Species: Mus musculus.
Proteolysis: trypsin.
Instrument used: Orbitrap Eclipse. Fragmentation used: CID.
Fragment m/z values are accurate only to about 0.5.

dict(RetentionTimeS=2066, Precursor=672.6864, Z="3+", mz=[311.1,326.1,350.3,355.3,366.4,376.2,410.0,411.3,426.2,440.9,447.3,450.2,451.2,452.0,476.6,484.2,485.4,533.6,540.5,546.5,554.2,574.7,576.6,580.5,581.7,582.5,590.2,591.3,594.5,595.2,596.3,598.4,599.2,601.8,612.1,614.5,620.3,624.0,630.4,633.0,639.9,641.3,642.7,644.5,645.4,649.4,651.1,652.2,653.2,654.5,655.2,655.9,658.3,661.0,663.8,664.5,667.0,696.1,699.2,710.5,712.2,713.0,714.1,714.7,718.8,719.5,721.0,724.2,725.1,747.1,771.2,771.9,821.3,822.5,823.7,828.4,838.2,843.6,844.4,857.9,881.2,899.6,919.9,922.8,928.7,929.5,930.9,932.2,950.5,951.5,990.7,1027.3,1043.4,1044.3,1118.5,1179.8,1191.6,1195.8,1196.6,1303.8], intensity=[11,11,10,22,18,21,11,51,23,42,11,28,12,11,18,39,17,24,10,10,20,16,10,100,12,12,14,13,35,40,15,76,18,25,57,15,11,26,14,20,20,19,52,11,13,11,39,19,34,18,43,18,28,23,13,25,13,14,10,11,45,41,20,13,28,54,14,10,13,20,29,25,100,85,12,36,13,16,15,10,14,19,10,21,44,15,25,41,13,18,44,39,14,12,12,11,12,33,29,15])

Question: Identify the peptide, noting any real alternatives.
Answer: [TMTpro]-APPAAPAADEPGSPGGPPR
How sure: 99%

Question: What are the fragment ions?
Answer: 376.2 (b1+); 411.3 (y9++); 426.2 (y4+); 533.6 (y11++ or b9++); 580.5 (y6+); 581.7 (y6+ 13C); 598.4 (b10++); 641.3 (b4+); 653.2 (y14++); 718.8 (b13++); 724.2 (y16++ or y8+); 821.3 (y9+ or y18++); 950.5 (y10+); 951.5 (b8+); 1195.8 (b10+); 1196.6 (b10+ 13C)

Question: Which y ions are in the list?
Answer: y4, y6, y9, y10 and y14.

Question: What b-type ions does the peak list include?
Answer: b1, b4, b8, b10 and b13.